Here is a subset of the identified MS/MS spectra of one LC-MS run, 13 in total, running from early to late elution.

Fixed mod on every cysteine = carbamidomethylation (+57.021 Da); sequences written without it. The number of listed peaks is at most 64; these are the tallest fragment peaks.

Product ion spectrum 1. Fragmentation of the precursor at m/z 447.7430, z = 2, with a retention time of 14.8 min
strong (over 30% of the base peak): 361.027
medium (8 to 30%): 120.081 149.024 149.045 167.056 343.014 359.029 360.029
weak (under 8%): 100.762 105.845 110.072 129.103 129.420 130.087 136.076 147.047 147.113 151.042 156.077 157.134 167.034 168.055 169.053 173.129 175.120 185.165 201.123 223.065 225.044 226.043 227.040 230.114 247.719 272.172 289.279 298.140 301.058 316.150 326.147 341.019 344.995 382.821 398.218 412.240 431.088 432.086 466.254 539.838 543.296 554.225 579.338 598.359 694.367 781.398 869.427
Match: LSDLGHPR [highly likely, 90%]
Elemental formula: C38H63N13O12
Calculated mass: 893.4719 Da
Bond coverage: 6 of 7
Precursor neutral mass: 893.471 Da
Ion assignments:
110.072 immonium H
173.129 a(2)
175.120 y(1)
201.123 b(2)
272.172 y(2)
298.140 b(3)-H2O
316.150 b(3)
466.254 y(4)
579.338 y(5)
694.367 y(6)
781.398 y(7)

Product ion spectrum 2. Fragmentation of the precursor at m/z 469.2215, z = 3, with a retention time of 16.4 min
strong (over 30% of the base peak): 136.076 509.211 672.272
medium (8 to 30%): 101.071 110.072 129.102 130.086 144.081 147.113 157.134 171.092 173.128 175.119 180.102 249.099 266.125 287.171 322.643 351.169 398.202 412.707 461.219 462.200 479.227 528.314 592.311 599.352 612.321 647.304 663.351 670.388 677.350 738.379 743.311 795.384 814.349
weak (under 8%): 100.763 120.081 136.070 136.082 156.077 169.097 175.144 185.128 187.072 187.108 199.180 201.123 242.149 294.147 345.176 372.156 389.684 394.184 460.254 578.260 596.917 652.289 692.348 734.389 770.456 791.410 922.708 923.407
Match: HQQDYAALQGM(+15.99)K [almost certain, 99%]
Elemental formula: C59H92N18O20S
Calculated mass: 1404.6456 Da
Bond coverage: 10 of 11
Precursor neutral mass: 1404.643 Da
Ion assignments:
101.071 immonium Q
110.072 immonium H
129.102 y(1)-H2O
130.086 y(1)-NH3
136.076 immonium Y
147.113 y(1)
157.134 internal AL-CO
185.128 internal AL
242.149 internal LQ
249.099 b(2)-NH3
266.125 b(2)
287.171 y(3)-CH4SO
294.147 y(2)
351.169 y(3)
372.156 b(6)²⁺
394.184 b(3)
461.219 y(4)-H2O
462.200 y(4)-NH3
479.227 y(4)
509.211 b(4)
528.314 y(5)-CH4SO
592.311 y(5)
599.352 y(6)-CH4SO
663.351 y(6)
670.388 y(7)-CH4SO
672.272 b(5)
734.389 y(7)
743.311 b(6)
814.349 b(7)

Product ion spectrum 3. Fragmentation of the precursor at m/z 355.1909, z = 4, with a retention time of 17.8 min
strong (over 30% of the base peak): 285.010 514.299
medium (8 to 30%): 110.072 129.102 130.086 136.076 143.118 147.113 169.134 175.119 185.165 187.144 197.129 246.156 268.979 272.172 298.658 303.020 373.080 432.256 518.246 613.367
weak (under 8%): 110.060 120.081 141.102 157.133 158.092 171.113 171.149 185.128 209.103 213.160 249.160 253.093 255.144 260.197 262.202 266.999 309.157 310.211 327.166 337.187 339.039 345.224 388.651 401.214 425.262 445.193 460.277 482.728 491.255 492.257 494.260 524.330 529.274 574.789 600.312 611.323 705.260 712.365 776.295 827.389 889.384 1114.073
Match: AVVLAHDHDEAIK [almost certain, 99%]
Elemental formula: C62H100N18O20
Calculated mass: 1416.7361 Da
Bond coverage: 9 of 12
Precursor neutral mass: 1416.734 Da
Ion assignments:
110.072 immonium H
129.102 y(1)-H2O
130.086 y(1)-NH3
143.118 a(2)
147.113 y(1)
171.113 b(2)
260.197 y(2)
460.277 y(4)
482.728 y(8)²⁺
518.246 y(9)²⁺
574.789 y(10)²⁺
712.365 y(6)
827.389 y(7)

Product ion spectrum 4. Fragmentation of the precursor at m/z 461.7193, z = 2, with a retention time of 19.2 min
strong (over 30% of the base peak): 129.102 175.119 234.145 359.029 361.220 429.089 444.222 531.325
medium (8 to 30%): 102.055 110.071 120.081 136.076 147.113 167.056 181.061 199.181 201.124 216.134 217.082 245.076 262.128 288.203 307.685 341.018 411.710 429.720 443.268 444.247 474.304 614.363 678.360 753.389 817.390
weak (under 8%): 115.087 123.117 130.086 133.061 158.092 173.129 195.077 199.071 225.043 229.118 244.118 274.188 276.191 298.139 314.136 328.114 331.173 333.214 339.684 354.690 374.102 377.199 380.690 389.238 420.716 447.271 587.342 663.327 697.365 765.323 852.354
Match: DEM(+15.99)GLSVR [almost certain, 99%]
Elemental formula: C36H63N11O15S
Calculated mass: 921.4226 Da
Bond coverage: 6 of 7
Precursor neutral mass: 921.424 Da
Ion assignments:
102.055 immonium E
158.092 y(1)-NH3
175.119 y(1)
217.082 a(2)
245.076 b(2)
274.188 y(2)
307.685 y(6)-CH4SO²⁺
328.114 b(3)-CH4SO
331.173 y(6)-NH3²⁺
339.684 y(6)²⁺
361.220 y(3)
374.102 b(3)-H2O
429.720 p-CH4SO²⁺
474.304 y(4)
531.325 y(5)
614.363 y(6)-CH4SO
678.360 y(6)

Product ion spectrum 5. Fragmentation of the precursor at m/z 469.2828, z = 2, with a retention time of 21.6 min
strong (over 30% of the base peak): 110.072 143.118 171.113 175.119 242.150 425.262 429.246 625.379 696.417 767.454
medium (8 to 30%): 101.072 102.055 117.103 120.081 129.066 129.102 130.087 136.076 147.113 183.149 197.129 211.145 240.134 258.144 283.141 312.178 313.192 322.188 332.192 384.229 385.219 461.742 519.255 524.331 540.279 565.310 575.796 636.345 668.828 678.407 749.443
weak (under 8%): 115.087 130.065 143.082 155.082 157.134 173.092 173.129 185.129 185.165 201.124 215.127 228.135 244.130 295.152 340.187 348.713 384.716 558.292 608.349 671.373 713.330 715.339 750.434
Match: GLAATVIHR [almost certain, 99%]
Elemental formula: C41H72N14O11
Calculated mass: 936.5505 Da
Bond coverage: 7 of 8
Precursor neutral mass: 936.551 Da
Ion assignments:
110.072 immonium H
115.087 internal AA-CO
143.082 internal AA
143.118 a(2)
155.082 internal AT-H2O
171.113 b(2)
173.092 internal AT
173.129 internal TV-CO
175.119 y(1)
201.124 internal TV
242.150 b(3)
244.130 internal AAT
295.152 y(2)-NH3
312.178 y(2)
348.713 y(6)²⁺
384.229 y(7)²⁺
425.262 y(3)
524.331 y(4)
608.349 y(5)-NH3
625.379 y(5)
678.407 y(6)-H2O
696.417 y(6)
749.443 y(7)-H2O
750.434 y(7)-NH3
767.454 y(7)
Probable co-eluting peptide: ALHSVGAPLEPGQK (3+, m/z 468.59): y(1) 147.113, b(2) 185.129, b(3) 322.188, y(3) 332.192, y(4) 429.246, y(5) 558.292, b(6) 565.310, b(7) 636.345, y(6) 671.373

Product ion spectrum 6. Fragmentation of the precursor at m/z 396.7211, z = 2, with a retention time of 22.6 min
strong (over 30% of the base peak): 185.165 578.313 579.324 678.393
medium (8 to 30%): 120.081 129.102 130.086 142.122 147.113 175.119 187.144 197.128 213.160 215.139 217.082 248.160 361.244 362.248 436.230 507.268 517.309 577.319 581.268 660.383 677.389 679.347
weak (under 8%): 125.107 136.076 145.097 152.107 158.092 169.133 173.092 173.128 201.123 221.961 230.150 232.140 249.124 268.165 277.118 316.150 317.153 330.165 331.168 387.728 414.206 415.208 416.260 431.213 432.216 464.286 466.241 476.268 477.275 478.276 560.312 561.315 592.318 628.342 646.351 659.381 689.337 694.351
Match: LTAAGFGR [almost certain, 99%]
Elemental formula: C35H57N11O10
Calculated mass: 791.4290 Da
Bond coverage: 6 of 7
Precursor neutral mass: 791.428 Da
Ion assignments:
120.081 immonium F
158.092 y(1)-NH3
175.119 y(1)
187.144 a(2)
197.128 b(2)-H2O
215.139 b(2)
232.140 y(2)
268.165 b(3)-H2O
436.230 y(4)
507.268 y(5)
679.347 y(7)

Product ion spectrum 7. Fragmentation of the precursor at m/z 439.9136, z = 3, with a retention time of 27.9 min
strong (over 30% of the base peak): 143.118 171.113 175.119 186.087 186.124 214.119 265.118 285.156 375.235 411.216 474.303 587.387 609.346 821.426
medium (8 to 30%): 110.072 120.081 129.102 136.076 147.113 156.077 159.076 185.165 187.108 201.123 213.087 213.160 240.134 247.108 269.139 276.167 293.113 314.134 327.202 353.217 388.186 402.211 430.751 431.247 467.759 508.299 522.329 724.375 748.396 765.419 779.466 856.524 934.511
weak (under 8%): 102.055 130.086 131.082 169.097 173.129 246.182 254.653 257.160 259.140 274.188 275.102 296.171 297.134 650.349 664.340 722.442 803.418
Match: VANVLPDTPHVR [almost certain, 99%]
Elemental formula: C58H96N18O17
Calculated mass: 1316.7201 Da
Bond coverage: 9 of 11
Precursor neutral mass: 1316.719 Da
Ion assignments:
110.072 immonium H
143.118 a(2)
171.113 b(2)
175.119 y(1)
254.653 y(4)²⁺
257.160 a(3)
274.188 y(2)
285.156 b(3)
296.171 y(5)-H2O²⁺
314.134 internal PDT
327.202 internal NVL
402.211 y(7)-H2O²⁺
411.216 y(7)²⁺
467.759 y(8)²⁺
508.299 y(4)
609.346 y(5)
724.375 y(6)
803.418 y(7)-H2O
821.426 y(7)
934.511 y(8)

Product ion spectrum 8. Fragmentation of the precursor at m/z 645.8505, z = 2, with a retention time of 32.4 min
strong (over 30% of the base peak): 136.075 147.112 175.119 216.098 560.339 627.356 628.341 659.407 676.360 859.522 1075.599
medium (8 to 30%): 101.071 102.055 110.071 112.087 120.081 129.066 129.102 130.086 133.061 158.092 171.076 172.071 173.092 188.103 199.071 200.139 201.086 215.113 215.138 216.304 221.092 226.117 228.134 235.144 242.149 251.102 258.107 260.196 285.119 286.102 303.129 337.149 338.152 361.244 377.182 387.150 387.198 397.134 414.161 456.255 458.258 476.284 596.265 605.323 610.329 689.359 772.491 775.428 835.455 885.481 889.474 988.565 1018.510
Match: TNSESIVGAATLK [almost certain, 99%]
Elemental formula: C54H95N15O21
Calculated mass: 1289.6827 Da
Bond coverage: 9 of 12
Precursor neutral mass: 1289.686 Da
Ion assignments:
102.055 immonium E
129.102 y(1)-H2O
130.086 y(1)-NH3
147.112 y(1)
188.103 a(2)
199.071 b(2)-NH3
216.098 b(2)
228.134 internal VGA
260.196 y(2)
285.119 b(3)-H2O
286.102 b(3)-NH3
303.129 b(3)
361.244 y(3)
414.161 b(4)-H2O
560.339 y(6)
659.407 y(7)
772.491 y(8)
859.522 y(9)
988.565 y(10)
1075.599 y(11)

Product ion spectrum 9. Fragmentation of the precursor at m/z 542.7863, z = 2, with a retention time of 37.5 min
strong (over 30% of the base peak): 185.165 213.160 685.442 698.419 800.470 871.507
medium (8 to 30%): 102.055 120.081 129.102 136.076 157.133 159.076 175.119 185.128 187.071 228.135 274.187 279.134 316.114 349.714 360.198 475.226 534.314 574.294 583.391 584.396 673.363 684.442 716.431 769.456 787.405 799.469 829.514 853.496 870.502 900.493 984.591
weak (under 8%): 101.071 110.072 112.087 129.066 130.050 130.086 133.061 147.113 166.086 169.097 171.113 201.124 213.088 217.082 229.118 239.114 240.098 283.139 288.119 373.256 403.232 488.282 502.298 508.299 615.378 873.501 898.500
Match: DAEAPLDVVR [almost certain, 99%]
Elemental formula: C46H77N13O17
Calculated mass: 1083.5560 Da
Bond coverage: 7 of 9
Precursor neutral mass: 1083.558 Da
Ion assignments:
102.055 immonium E
112.087 immonium R-NH3
159.076 a(2)
175.119 y(1)
187.071 b(2)
274.187 y(2)
288.119 a(3)
316.114 b(3)
349.714 y(6)²⁺
373.256 y(3)
488.282 y(4)
698.419 y(6)
769.456 y(7)
898.500 y(8)

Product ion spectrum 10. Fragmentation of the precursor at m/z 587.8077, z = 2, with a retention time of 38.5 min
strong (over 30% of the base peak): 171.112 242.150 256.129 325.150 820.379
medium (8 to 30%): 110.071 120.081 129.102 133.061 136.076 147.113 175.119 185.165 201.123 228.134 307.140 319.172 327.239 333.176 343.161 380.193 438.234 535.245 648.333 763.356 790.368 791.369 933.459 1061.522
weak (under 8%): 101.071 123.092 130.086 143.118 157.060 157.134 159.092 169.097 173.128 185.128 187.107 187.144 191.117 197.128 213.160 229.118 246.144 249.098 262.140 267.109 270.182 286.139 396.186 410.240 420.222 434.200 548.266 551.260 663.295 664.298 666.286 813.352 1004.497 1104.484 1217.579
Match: LGALGDLTDSGR [almost certain, 99%]
Elemental formula: C48H83N15O19
Calculated mass: 1173.5990 Da
Bond coverage: 10 of 11
Precursor neutral mass: 1173.601 Da
Ion assignments:
143.118 a(2)
171.112 b(2)
175.119 y(1)
242.150 b(3)
286.139 internal LGD
319.172 y(3)
434.200 y(4)
535.245 y(5)
648.333 y(6)
763.356 y(7)
820.379 y(8)
933.459 y(9)
1004.497 y(10)
1061.522 y(11)

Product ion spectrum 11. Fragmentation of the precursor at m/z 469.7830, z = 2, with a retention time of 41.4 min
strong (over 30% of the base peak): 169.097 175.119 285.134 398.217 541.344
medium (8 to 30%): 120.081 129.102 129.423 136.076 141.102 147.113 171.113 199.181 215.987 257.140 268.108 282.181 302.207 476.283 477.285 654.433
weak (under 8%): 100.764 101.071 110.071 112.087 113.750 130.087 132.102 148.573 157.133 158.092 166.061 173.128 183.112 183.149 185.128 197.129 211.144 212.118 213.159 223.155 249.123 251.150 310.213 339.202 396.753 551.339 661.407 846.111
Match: FHIPVIGR [highly likely, 85%]
Elemental formula: C45H71N13O9
Calculated mass: 937.5498 Da
Bond coverage: 3 of 7
Precursor neutral mass: 937.551 Da
Ion assignments:
110.071 immonium H
112.087 immonium R-NH3
120.081 immonium F
158.092 y(1)-NH3
171.113 internal IG
175.119 y(1)
183.149 internal IP-CO
197.129 internal PV
211.144 internal IP
213.159 internal VI
223.155 internal HI-CO
251.150 internal HI
257.140 a(2)
285.134 b(2)
310.213 internal IPV
398.217 b(3)
541.344 y(5)
654.433 y(6)

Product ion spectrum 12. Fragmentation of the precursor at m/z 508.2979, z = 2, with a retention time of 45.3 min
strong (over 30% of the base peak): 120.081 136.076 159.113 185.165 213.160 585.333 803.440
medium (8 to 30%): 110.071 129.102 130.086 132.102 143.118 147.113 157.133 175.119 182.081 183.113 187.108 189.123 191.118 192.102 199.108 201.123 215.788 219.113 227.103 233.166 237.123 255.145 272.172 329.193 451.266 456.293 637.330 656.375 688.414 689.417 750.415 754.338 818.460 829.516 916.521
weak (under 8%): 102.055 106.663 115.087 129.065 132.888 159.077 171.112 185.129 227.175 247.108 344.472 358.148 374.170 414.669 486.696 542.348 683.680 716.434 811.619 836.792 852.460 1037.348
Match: VIFAEAIPR [highly likely, 90%]
Elemental formula: C48H78N12O12
Calculated mass: 1014.5862 Da
Bond coverage: 7 of 8
Precursor neutral mass: 1014.581 Da
Ion assignments:
102.055 immonium E
120.081 immonium F
157.133 internal AI-CO
175.119 y(1)
185.129 internal AI
185.165 a(2)
191.118 internal FA-CO
213.160 b(2)
219.113 internal FA
255.145 y(2)-NH3
272.172 y(2)
456.293 y(4)
585.333 y(5)
656.375 y(6)
803.440 y(7)
916.521 y(8)

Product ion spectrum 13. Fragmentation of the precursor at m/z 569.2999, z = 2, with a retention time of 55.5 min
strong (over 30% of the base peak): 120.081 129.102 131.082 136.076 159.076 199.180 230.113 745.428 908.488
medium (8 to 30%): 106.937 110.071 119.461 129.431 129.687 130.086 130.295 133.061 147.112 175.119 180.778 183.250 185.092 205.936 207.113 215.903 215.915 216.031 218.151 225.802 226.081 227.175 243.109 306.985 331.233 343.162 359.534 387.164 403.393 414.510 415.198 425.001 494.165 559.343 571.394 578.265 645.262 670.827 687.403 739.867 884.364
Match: SAAYWDILAK [almost certain, 99%]
Elemental formula: C54H80N12O15
Calculated mass: 1136.5866 Da
Bond coverage: 7 of 9
Precursor neutral mass: 1136.585 Da
Ion assignments:
129.102 y(1)-H2O
130.086 y(1)-NH3
131.082 a(2)
136.076 immonium Y
147.112 y(1)
159.076 b(2)
199.180 internal IL-CO
218.151 y(2)
227.175 internal IL
230.113 b(3)
331.233 y(3)
415.198 internal WDI
559.343 y(5)
745.428 y(6)
908.488 y(7)

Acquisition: Organisms in this study: Homo sapiens and Mycobacterium tuberculosis H37Rv. Sample details: material: exhaled breath condensate; extract: total protein, trypsin digest. Digestion of the proteins employed trypsin. Source instrument: Q Exactive HF-X.